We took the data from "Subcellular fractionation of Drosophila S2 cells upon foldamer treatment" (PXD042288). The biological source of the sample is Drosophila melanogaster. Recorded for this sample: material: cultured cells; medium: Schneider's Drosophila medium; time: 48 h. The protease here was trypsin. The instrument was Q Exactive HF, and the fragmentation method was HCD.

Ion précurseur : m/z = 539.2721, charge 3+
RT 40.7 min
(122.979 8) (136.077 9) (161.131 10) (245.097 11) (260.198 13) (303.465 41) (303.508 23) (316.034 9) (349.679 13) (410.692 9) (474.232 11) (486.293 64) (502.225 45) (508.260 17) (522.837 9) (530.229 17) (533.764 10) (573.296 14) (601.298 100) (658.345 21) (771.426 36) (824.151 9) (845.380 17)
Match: TRDEVPM[Oxidation]LGDPELK (near certain, 99%)
Chemical formula: C68H114N18O25S
Calculated monoisotopic mass: 1614.7923 Da
Precursor mass error: +1.3 ppm
Backbone bonds with an ion: 7 of 13
Neutral mass: 1614.794 Da
Interpreted peaks:
(122.979 8)[none] (136.077 9)[none] (161.131 10)[none] (245.097 11)[internal-PM[Oxidation]] (260.198 13)[y2] (303.465 41)[none] (303.508 23)[none] (316.034 9)[none] (349.679 13)[b6^2+] (410.692 9)[none] (474.232 11)[a4] (486.293 64)[y4] (502.225 45)[b4] (508.260 17)[y9^2+] (522.837 9)[none] (530.229 17)[internal-PM[Oxidation]LGD] (533.764 10)[none] (573.296 14)[none] (601.298 100)[b5] (658.345 21)[y6] (771.426 36)[y7] (824.151 9)[none] (845.380 17)[b7]